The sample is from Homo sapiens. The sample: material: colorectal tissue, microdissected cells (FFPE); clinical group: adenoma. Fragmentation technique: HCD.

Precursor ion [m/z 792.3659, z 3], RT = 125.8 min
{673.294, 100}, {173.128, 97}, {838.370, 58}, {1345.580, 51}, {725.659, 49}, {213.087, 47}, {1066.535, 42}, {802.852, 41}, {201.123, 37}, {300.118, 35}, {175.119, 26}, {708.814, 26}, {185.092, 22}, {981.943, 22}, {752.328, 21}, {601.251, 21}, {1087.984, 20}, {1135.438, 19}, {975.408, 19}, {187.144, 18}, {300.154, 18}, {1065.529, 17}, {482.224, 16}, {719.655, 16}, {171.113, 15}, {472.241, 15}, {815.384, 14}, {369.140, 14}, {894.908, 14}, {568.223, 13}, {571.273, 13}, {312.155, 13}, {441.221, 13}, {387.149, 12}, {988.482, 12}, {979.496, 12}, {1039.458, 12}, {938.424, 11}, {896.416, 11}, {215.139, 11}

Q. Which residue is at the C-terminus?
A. It is arginine (R).

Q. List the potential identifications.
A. SLPDSSLATSAPLC(cam)C(cam)TLC(cam)HER
Estimated confidence: confident
Also possible: none found

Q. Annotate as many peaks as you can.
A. 175.119 y1; 441.221 y3; 601.251 y4; 815.384 y6; 975.408 y7; 1135.438 y8; 568.223 y8²⁺; 1345.580 y10; 673.294 y10²⁺; 708.814 y11²⁺; 752.328 y12²⁺; 802.852 y13²⁺; 838.370 y14²⁺; 894.908 y15²⁺; 938.424 y16²⁺; 981.943 y17²⁺; 1039.458 y18²⁺; 1087.984 y19²⁺; 725.659 y19³⁺; 201.123 b2; 482.224 b5-H2O; 173.128 a2; 185.092 int PD-CO; 187.144 int TL-CO; 213.087 int PD; 215.139 int TL; 300.118 int PDS; 387.149 int PDSS; 571.273 int PDSSLA